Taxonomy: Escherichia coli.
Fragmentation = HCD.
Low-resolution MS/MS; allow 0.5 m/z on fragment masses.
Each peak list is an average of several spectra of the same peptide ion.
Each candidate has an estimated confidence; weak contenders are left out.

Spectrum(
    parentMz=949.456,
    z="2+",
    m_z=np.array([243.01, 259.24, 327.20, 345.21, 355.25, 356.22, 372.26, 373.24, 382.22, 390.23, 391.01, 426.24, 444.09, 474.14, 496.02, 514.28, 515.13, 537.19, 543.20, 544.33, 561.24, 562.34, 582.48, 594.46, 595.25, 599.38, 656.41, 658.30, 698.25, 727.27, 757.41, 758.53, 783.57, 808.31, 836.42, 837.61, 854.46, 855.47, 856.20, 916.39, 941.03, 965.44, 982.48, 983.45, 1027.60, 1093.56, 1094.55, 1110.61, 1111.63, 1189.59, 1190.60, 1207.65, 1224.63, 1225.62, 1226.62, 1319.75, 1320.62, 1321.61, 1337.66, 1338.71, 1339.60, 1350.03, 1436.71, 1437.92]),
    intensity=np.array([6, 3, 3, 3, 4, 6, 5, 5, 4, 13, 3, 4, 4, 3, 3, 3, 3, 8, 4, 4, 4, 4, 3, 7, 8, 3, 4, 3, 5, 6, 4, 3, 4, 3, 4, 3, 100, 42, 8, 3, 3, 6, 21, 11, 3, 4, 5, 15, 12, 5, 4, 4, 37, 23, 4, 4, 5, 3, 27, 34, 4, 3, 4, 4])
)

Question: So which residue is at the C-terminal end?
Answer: R (arginine).

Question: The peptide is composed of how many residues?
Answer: Residue count: 17.

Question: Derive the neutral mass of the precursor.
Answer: That works out to 1896.897 Da: (m/z − 1.00728) × 2.

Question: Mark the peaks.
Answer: [(390.23, "y3 +NTR"), (537.19, "y4 +F"), (594.46, "y5 +G"), (757.41, "y6 +Y"), (854.46, "y7 +P"), (982.48, "y8 +Q"), (1110.61, "y9 +Q"), (1224.63, "y10 +N"), (1337.66, "y11 +L"), (1436.71, "y12 +V"), (561.24, "b6"), (916.39, "b9 +LNQ"), (259.24, "y2-NH3"), (372.26, "y3-H2O"), (836.42, "y7-H2O"), (965.44, "y8-NH3"), (1093.56, "y9-NH3"), (1207.65, "y10-NH3"), (1319.75, "y11-H2O"), (1320.62, "y11-NH3"), (543.20, "b6-H2O"), (656.41, "b7-H2O"), (837.61, "y7-H2O isotope"), (855.47, "y7 isotope"), (983.45, "y8 isotope"), (1111.63, "y9 isotope"), (1225.62, "y10 isotope"), (1321.61, "y11-NH3 isotope")]

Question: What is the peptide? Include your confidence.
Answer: STESGVLNQQPYGFNTR
Conf.: 99%
Not ruled out: none

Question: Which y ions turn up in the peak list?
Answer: y3, y4, y5, y6, y7, y8, y9, y10, y11 and y12.